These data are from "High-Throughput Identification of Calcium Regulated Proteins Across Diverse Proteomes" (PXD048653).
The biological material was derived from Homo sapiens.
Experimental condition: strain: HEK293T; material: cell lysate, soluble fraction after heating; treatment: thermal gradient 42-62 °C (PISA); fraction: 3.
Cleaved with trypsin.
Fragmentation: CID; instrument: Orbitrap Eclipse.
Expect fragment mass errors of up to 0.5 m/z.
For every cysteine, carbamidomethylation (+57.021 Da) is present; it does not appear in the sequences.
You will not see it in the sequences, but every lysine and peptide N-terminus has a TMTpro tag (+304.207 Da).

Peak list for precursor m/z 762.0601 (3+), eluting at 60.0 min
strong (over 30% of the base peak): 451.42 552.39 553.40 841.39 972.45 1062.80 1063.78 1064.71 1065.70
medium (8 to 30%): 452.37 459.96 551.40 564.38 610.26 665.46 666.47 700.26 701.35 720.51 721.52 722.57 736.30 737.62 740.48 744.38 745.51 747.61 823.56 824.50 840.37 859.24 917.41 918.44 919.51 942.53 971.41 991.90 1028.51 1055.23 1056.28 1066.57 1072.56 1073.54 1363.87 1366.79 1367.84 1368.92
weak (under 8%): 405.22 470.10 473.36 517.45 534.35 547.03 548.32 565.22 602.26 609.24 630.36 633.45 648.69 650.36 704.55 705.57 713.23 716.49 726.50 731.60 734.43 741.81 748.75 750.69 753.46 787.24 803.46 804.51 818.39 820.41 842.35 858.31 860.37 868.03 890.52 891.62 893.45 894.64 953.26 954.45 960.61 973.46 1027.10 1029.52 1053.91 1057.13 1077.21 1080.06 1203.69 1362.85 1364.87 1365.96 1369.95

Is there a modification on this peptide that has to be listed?
The answer is no.

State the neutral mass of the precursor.
2283.158 Da, found by subtracting 1.00728 from the m/z and multiplying the difference by 3.

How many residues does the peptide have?
The peptide is 17 residues long.

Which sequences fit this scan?
FVVSSLQGEDCREAVQR
ID confidence: firm, 99%

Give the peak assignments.
1065.70 b7, 459.96 y7 2+, 737.62 b4, 740.48 y6-H2O, 1366.79 b10, 1066.57 b7 iso1, 1367.84 b10 iso1, 551.40 b2, 824.50 b5, 991.90 b15 2+, 918.44 y7, 610.26 y10 2+, 917.41 y16 2+, 650.36 b3, 517.45 y8 2+, 473.36 y4

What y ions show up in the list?
y4, y7, y8, y10 and y16.

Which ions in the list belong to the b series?
b2, b3, b4, b5, b7, b10 and b15.